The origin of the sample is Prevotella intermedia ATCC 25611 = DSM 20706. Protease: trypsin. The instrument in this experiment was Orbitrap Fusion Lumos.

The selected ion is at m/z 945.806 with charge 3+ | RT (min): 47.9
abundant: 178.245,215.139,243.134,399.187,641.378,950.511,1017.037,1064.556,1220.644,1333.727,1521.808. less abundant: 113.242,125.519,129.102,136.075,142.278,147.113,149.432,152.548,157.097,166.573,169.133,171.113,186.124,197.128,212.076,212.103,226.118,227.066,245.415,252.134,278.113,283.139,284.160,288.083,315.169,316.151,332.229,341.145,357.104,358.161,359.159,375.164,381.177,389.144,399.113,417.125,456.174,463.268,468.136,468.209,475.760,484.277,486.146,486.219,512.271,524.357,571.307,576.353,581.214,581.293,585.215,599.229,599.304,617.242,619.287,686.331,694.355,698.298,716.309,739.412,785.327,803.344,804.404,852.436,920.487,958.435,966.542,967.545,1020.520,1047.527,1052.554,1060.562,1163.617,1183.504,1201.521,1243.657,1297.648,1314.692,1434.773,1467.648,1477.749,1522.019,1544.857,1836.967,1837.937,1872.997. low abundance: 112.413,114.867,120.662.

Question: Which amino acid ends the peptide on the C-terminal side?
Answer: K, that is, lysine.

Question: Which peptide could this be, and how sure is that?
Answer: IEDDGSVSPVSDISTLGVNPNYLMK[Carbamidomethyl]K
Match confidence: high, 90%

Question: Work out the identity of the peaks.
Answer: 950.511 is y7 | 1220.644 is y10 | 1064.556 is y8 | 215.139 is a2 | 399.187 is int PVSD | 1521.808 is y13 | 243.134 is b2 | 1017.037 is y18^2+ | 1333.727 is y11 | 599.304 is int PVSDIS | 1201.521 is b12 | 332.229 is y2 | 512.271 is int PVSDI | 1060.562 is y19^2+ | 1434.773 is y12 | 1047.527 is y8-NH3 | 1163.617 is y9 | 576.353 is y4 | 284.160 is int VSP | 463.268 is y3 | 129.102 is y1-H2O | 739.412 is y5 | 136.075 is imm. Y | 716.309 is b7 | 1183.504 is b12-H2O | 804.404 is int PNYLMK[Carbamidomethyl] | 599.229 is b6-H2O | 288.083 is int DDG | 698.298 is b7-H2O | 316.151 is int SDI | 169.133 is int PV-CO | 617.242 is b6 | 212.103 is int NP | 171.113 is int LG | 803.344 is b8 | 417.125 is int EDDG | 375.164 is int PNY | 619.287 is int PNYLM | 197.128 is int PV | 278.113 is int NY | 358.161 is b3 | 785.327 is b8-H2O | 475.760 is y7^2+ | 157.097 is int GV | 147.113 is y1

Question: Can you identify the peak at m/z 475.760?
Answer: m/z 475.760: y7^2+, the last 7 residues (PNYLMKK), charge 2+.

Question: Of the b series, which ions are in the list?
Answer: b2, b3, b6, b7, b8 and b12.